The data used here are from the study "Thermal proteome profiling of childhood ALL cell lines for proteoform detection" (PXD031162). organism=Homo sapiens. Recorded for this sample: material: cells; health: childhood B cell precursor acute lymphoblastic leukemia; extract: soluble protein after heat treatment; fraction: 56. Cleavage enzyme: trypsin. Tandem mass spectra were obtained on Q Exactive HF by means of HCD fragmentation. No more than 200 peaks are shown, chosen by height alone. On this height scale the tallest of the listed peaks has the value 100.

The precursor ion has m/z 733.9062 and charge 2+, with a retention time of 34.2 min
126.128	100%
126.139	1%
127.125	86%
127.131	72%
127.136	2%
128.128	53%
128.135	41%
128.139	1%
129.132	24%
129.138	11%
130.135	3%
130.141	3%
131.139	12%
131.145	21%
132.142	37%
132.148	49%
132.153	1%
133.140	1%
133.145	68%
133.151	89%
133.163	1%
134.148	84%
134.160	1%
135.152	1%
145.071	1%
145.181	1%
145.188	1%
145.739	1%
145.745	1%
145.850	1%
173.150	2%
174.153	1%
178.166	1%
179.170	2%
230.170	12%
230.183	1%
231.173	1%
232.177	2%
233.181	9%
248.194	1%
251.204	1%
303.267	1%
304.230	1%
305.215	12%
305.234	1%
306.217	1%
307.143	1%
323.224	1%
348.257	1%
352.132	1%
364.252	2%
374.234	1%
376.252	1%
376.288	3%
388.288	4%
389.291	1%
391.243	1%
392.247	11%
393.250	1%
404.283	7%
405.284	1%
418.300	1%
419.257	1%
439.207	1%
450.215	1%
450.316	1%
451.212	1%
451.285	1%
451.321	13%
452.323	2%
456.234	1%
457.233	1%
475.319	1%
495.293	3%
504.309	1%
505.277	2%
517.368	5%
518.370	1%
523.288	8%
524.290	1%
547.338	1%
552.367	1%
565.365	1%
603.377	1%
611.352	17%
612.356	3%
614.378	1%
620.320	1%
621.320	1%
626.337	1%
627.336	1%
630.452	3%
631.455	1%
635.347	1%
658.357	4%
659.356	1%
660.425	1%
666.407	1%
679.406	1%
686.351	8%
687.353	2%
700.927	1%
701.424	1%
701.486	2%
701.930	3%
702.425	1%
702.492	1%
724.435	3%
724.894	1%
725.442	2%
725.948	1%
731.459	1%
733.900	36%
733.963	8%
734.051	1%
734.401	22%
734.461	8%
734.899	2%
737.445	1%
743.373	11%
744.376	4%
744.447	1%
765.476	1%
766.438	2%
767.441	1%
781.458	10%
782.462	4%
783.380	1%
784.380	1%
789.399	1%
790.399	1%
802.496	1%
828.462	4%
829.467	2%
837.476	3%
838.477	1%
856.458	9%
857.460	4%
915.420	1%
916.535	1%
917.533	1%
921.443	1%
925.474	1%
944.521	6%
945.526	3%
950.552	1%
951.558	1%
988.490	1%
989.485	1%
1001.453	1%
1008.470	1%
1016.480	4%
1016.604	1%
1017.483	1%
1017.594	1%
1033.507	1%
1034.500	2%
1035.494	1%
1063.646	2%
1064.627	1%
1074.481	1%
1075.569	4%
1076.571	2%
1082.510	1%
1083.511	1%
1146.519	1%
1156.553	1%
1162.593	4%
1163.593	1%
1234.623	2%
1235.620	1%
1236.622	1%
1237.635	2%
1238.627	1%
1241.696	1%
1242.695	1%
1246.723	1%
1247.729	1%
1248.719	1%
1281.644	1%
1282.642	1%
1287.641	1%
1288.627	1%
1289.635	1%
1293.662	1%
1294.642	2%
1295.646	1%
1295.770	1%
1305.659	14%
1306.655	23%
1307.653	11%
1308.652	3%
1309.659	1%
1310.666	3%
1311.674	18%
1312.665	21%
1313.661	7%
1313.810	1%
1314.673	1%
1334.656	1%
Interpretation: [+304.2071]-SMYGIC[+57.0215]K[+304.2071] (99%)
Modified residues: a TMTpro tag on the N-terminus, carbamidomethylation on C6 and a TMTpro tag on K7
Chemical formula: C52[13C]14H109N11[15N]4O17S2
Calculated mass: 1465.7918 Da
Matched intensity: 78%
Protein: Retinoblastoma-associated protein (RB1, P06400)
Residues: 707-713
Protein's organism: Homo sapiens
Observed mass: 1465.798 Da
Cleavage: one end was not made by the enzyme
What each peak is:
| m/z | ion |
|---|---|
| 126.128 | reporter |
| 127.125 | reporter |
| 127.131 | reporter |
| 127.136 | reporter |
| 128.128 | reporter |
| 128.135 | reporter |
| 128.139 | reporter |
| 129.132 | reporter |
| 129.138 | reporter |
| 130.135 | reporter |
| 130.141 | reporter |
| 131.139 | reporter |
| 131.145 | reporter |
| 132.142 | reporter |
| 132.148 | reporter |
| 132.153 | reporter |
| 133.140 | reporter |
| 133.145 | reporter |
| 133.151 | reporter |
| 134.148 | reporter |
| 134.160 | reporter |
| 135.152 | reporter |
| 305.215 | tag ion |
| 306.217 | tag ion isotope |
| 352.132 | MYG internal |
| 364.252 | a1 |
| 392.247 | b1 |
| 393.250 | b1 isotope |
| 451.321 | y1 |
| 452.323 | y1 isotope |
| 495.293 | a2 |
| 505.277 | b2-H2O |
| 523.288 | b2 |
| 524.290 | b2 isotope |
| 611.352 | y2 |
| 612.356 | y2 isotope |
| 658.357 | a3 |
| 659.356 | a3 isotope |
| 686.351 | b3 |
| 687.353 | b3 isotope |
| 724.435 | y3 |
| 724.894 | precursor-H2O++ |
| 725.442 | y3 isotope |
| 733.900 | precursor++ |
| 734.401 | precursor++ isotope |
| 734.899 | precursor++ 2nd isotope |
| 743.373 | b4 |
| 744.376 | b4 isotope |
| 781.458 | y4 |
| 782.462 | y4 isotope |
| 828.462 | a5 |
| 829.467 | a5 isotope |
| 856.458 | b5 |
| 857.460 | b5 isotope |
| 944.521 | y5 |
| 945.526 | y5 isotope |
| 988.490 | a6 |
| 989.485 | a6 isotope |
| 1016.480 | b6 |
| 1017.483 | b6 isotope |
| 1075.569 | y6 |
| 1076.571 | y6 isotope |